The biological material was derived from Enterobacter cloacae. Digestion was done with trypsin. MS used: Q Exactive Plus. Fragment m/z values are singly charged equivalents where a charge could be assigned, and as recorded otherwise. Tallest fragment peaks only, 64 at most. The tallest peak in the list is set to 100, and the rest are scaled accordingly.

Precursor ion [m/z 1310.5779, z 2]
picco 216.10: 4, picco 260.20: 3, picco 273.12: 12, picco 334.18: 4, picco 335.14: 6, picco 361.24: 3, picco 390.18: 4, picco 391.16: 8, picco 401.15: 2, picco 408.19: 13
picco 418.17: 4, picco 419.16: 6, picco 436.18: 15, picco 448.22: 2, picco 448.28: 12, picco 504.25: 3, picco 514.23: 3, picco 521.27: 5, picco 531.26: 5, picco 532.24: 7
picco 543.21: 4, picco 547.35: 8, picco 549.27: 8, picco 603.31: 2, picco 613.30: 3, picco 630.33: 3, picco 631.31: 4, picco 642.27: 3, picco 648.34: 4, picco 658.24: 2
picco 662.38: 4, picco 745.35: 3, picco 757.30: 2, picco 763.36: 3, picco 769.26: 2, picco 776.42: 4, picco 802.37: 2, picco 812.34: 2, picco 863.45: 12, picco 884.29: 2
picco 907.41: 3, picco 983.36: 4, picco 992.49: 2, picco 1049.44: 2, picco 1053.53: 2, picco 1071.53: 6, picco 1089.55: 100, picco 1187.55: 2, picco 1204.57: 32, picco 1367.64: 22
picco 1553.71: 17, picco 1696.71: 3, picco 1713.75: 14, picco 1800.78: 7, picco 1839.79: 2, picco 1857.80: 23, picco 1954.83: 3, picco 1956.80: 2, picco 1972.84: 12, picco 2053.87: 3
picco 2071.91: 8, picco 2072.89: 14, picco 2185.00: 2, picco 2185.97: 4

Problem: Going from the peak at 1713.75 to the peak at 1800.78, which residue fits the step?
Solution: gap=87.03; residue=serine (S); residue mass=87.03

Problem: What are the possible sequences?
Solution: TNGYIVDGSC(+57.02)WYDPESNDVSTLK - confident

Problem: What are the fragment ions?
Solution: {"216.10": "b2+", "260.20": "y2+", "273.12": "b3+", "334.18": "internal GYI", "335.14": "internal NGY", "361.24": "y3+", "408.19": "a4+", "418.17": "b4-H2O+", "419.16": "b4-NH3+", "436.18": "b4+", "448.22": "internal NGYI", "448.28": "y4+", "521.27": "a5+", "531.26": "b5-H2O+", "532.24": "b5-NH3+", "543.21": "internal PESND", "547.35": "y5+", "549.27": "b5+", "630.33": "b6-H2O+", "631.31": "b6-NH3+", "642.27": "internal PESNDV", "648.34": "b6+", "662.38": "y6+", "763.36": "b7+", "776.42": "y7+", "802.37": "b8-H2O+", "863.45": "y8+", "907.41": "b9+", "992.49": "y9+", "1049.44": "b10-H2O+", "1071.53": "y10-H2O+", "1089.55": "y10+", "1187.55": "y11-NH3+", "1204.57": "y11+", "1367.64": "y12+", "1553.71": "y13+", "1696.71": "y14-NH3+", "1713.75": "y14+", "1800.78": "y15+", "1839.79": "y16-H2O+", "1857.80": "y16+", "1954.83": "y17-H2O+", "1972.84": "y17+", "2053.87": "y18-H2O+", "2071.91": "y18+", "2185.00": "y19+"}